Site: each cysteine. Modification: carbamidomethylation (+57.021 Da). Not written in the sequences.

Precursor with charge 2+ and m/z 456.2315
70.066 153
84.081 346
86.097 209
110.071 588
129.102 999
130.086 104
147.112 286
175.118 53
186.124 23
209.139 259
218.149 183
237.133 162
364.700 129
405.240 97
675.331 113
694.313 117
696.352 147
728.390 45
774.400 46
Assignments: 147.112 is y1, 218.149 is y2, 675.331 is y6, 774.400 is y7, 237.133 is b2, 694.313 is b6, 129.102 is y1-H2O, 130.086 is y1-NH3, 209.139 is a2, 84.081 is imm K-NH3, 86.097 is imm L/I, 110.071 is imm H
Interpretation: HVDLNDAK
Confidence: 99%
PTMs: none
Elemental formula: C38H62N12O14
Calculated monoisotopic mass: 910.4508 Da
Intensity explained: 84%
Bond coverage: 4 of 7
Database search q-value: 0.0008
Taxon: Pseudomonas putida
Observed mass: 910.448 Da

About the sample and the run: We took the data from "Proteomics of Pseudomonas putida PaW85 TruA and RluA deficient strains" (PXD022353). The sample derives from Pseudomonas putida KT2440. Recorded for this sample: strain: PaW85 (KT2440 isogenic); material: whole cells; genotype: rluA deletion; medium: M9 glucose + casamino acids; time: mid-log phase. Protease: trypsin. Tandem mass spectra were obtained on LTQ Orbitrap XL.